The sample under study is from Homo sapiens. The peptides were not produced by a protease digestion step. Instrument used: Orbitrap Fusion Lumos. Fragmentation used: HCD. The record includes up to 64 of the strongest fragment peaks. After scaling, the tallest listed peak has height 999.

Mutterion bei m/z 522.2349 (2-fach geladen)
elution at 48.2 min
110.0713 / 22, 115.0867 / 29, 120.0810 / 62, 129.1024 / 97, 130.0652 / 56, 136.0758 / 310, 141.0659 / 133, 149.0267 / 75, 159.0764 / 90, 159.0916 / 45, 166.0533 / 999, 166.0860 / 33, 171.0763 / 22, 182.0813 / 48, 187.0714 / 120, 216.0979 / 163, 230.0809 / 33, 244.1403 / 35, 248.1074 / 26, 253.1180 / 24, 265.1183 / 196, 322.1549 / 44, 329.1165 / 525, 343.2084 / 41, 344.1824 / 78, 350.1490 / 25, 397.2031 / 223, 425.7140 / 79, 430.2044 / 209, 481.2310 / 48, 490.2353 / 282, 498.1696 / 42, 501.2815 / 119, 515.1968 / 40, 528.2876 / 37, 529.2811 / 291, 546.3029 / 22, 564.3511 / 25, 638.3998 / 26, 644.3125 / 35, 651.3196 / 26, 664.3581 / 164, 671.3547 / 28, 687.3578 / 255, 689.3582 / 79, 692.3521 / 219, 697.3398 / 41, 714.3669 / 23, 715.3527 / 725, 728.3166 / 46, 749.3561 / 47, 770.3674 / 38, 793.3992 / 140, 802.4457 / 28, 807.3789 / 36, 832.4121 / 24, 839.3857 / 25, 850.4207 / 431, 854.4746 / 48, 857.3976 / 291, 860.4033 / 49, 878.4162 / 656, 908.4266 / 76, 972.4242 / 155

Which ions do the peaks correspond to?
166.0533: y1 +M(ox); 329.1165: y2 +Y; 515.1968: y3 +W; 770.3674: y5 +RV; 857.3976: y6 +S; 972.4242: y7 +D; 187.0714: b2 +AD; 430.2044: b4 +SR; 715.3527: b6 +VW; 878.4162: b7 +Y; 265.1183: y2-CH4SO; 793.3992: y6-CH4SO; 839.3857: y6-H2O; 908.4266: y7-CH4SO; 697.3398: b6-H2O; 860.4033: b7-H2O; 159.0764: a2; 687.3578: a6; 850.4207: a7; 490.2353: precursor-CH4SO 2+; 244.1403: SR internal; 322.1549: WY-CO internal; 343.2084: SRV internal; 350.1490: WY internal; 136.0758: imm Y; 159.0916: imm W

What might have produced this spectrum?
ADSRVWYM(ox)
P(correct): 99%
Other candidates: none close

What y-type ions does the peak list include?
y1, y2, y3, y5, y6 and y7.

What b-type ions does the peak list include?
b2, b4, b6 and b7.

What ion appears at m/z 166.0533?
The peak at m/z 166.0533 is the ion y1, which here means the last residue (M), charge 1+.